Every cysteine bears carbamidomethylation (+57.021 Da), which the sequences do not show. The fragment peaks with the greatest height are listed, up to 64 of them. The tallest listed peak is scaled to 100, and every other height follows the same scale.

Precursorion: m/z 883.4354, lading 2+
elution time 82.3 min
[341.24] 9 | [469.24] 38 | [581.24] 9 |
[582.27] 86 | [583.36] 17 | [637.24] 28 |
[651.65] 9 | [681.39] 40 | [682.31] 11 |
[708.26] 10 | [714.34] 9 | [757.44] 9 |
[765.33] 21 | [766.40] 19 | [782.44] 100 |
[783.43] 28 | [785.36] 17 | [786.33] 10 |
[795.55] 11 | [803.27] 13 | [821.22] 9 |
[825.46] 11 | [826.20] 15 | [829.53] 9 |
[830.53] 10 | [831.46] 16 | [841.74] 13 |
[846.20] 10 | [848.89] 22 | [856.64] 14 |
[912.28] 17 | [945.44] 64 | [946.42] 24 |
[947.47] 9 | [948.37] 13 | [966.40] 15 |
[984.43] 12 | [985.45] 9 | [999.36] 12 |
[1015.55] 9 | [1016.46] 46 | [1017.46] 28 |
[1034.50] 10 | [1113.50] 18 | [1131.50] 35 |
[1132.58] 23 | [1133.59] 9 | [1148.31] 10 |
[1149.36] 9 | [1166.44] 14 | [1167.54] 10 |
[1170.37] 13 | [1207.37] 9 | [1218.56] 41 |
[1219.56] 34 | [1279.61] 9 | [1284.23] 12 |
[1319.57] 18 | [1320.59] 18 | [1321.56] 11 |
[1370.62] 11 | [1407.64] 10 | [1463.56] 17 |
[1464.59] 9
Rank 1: SSGAGSTSDAYTVIQVGR(+10), 99%
Modifications: a heavy SILAC label on R18; Monoisotopic mass: 1764.8518 Da; Precursor error: +2.5 ppm; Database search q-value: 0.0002; From protein: Rab11 family-interacting protein 5 (RAB11FIP5, Q9BXF6); Location: 35-52; Protein's organism: Homo sapiens; Residues the ladder does not order: S1-A4, G5-S6, V16-R18
Peaks accounted for: y3 = 341.24; y4 = 469.24; y5 = 582.27; y5 iso1 = 583.36; y6 = 681.39; y6 iso1 = 682.31; y7-NH3 = 765.33; y7 = 782.44; y7 iso1 = 783.43; b10-H2O = 803.27; b10 = 821.22; y8 = 945.44; y8 iso1 = 946.42; b11 = 984.43; b11 iso1 = 985.45; y9 = 1016.46; y9 iso1 = 1017.46; y10-H2O = 1113.50; y10 = 1131.50; y10 iso1 = 1132.58; b13-H2O = 1166.44; b13-H2O iso1 = 1167.54; y11 = 1218.56; y11 iso1 = 1219.56; y12 = 1319.57; b15-H2O = 1407.64; y14 = 1463.56; y14 iso1 = 1464.59

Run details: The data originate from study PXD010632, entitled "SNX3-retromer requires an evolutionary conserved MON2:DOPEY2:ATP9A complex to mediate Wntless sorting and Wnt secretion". Taxonomy: Homo sapiens. Sample details: strain: RPE-1; material: cell lysate; extract: GFP nanotrap immunoprecipitation; silac channels: GFP (light), GFP-SNX3 (medium), GFP-SNX12 (heavy). The digestion used trypsin. Fragmentation by CID; spectra measured on LTQ Orbitrap Velos. Low-resolution MS/MS; allow 0.5 m/z on fragment masses.